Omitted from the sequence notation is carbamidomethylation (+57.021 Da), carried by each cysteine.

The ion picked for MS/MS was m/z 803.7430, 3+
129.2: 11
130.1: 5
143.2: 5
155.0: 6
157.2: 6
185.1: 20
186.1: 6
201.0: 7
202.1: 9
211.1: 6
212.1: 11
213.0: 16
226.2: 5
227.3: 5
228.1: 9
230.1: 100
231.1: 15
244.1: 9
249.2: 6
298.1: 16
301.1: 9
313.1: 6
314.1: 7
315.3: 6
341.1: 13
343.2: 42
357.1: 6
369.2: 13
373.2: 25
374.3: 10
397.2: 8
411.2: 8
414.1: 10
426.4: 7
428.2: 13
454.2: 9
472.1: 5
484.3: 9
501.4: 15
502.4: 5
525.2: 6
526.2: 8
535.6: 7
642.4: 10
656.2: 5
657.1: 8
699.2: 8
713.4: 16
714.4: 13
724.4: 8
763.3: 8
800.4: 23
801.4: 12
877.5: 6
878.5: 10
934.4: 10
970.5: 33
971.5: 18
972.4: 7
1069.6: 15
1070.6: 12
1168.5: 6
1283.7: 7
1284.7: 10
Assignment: DNLAELNDAGLDVVGISPDKPEK
Confidence: almost certain, 98%
Not ruled out: n/a
Theoretical neutral mass: 2408.2071 Da
Backbone bonds with an ion: 14 of 22
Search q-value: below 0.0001
Protein: thioredoxin-dependent peroxiredoxin (MSMEG_4753, A0R1H3)
Protein positions: 58-80
Neutral mass: 2408.207 Da
Ion assignments:
129.2: 11 [y1-H2O]
130.1: 5 [n/a]
143.2: 5 [n/a]
155.0: 6 [n/a]
157.2: 6 [n/a]
185.1: 20 [n/a]
186.1: 6 [n/a]
201.0: 7 [n/a]
202.1: 9 [a2]
211.1: 6 [n/a]
212.1: 11 [b2-H2O]
213.0: 16 [b2-NH3]
226.2: 5 [n/a]
227.3: 5 [n/a]
228.1: 9 [n/a]
230.1: 100 [b2]
231.1: 15 [n/a]
244.1: 9 [n/a]
249.2: 6 [n/a]
298.1: 16 [n/a]
301.1: 9 [n/a]
313.1: 6 [n/a]
314.1: 7 [n/a]
315.3: 6 [n/a]
341.1: 13 [n/a]
343.2: 42 [b3]
357.1: 6 [y6++]
369.2: 13 [n/a]
373.2: 25 [y3]
374.3: 10 [n/a]
397.2: 8 [b4-NH3]
411.2: 8 [n/a]
414.1: 10 [b4]
426.4: 7 [n/a]
428.2: 13 [n/a]
454.2: 9 [n/a]
472.1: 5 [n/a]
484.3: 9 [y4-NH3]
501.4: 15 [y4]
502.4: 5 [y4 M+1]
525.2: 6 [b5-H2O]
526.2: 8 [b5-NH3]
535.6: 7 [n/a]
642.4: 10 [y12++]
656.2: 5 [b6]
657.1: 8 [n/a]
699.2: 8 [y13++]
713.4: 16 [y6]
714.4: 13 [n/a]
724.4: 8 [n/a]
763.3: 8 [y15++]
800.4: 23 [y7]
801.4: 12 [y7 M+1]
877.5: 6 [y17++]
878.5: 10 [n/a]
934.4: 10 [y18++]
970.5: 33 [y9]
971.5: 18 [y9 M+1]
972.4: 7 [n/a]
1069.6: 15 [y10]
1070.6: 12 [y10 M+1]
1168.5: 6 [n/a]
1283.7: 7 [y12]
1284.7: 10 [n/a]

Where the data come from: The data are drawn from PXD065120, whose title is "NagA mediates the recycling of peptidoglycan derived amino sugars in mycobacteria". Species sampled: Mycolicibacterium smegmatis. Sample details: material: whole cells; medium: Middlebrook 7H9; time: mid-exponential phase (OD600 0.8); genotype: nagA deletion mutant. Protein digestion was performed with trypsin. MS used: Orbitrap Fusion. MS2 resolution: low (0.5 m/z tolerance).